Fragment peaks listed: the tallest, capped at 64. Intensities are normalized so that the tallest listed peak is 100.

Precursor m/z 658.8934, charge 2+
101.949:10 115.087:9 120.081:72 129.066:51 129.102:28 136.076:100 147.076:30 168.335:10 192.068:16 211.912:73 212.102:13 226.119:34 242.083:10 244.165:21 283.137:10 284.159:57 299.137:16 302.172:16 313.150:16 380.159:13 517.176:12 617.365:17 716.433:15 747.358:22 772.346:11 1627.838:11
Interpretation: STLLSVVSSAKPK
Chance of being right: 90%
Next best: none close
Monoisotopic mass: 1315.7711 Da | Precursor error: +0.9 ppm | Intensity explained: 22% | Cleavages seen: 4 of 12 | Source protein: GTPase Obg (obg, P20964) | Protein positions: 172-184
Interpreted peaks:
101.949 10 ?
115.087 9 ?
120.081 72 ?
129.066 51 ?
129.102 28 y1-H2O
136.076 100 ?
147.076 30 ?
168.335 10 ?
192.068 16 ?
211.912 73 ?
212.102 13 ?
226.119 34 ?
242.083 10 ?
244.165 21 y2
283.137 10 ?
284.159 57 b3-H2O
299.137 16 ?
302.172 16 b3
313.150 16 ?
380.159 13 ?
517.176 12 ?
617.365 17 y6
716.433 15 y7
747.358 22 ?
772.346 11 ?
1627.838 11 ?

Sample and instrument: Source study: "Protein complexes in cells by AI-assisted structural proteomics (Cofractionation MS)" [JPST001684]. The sample is from Bacillus subtilis subsp. subtilis str. 168. Recorded for this sample: strain: 168. For digestion, trypsin was used. Instrument of acquisition: Q Exactive.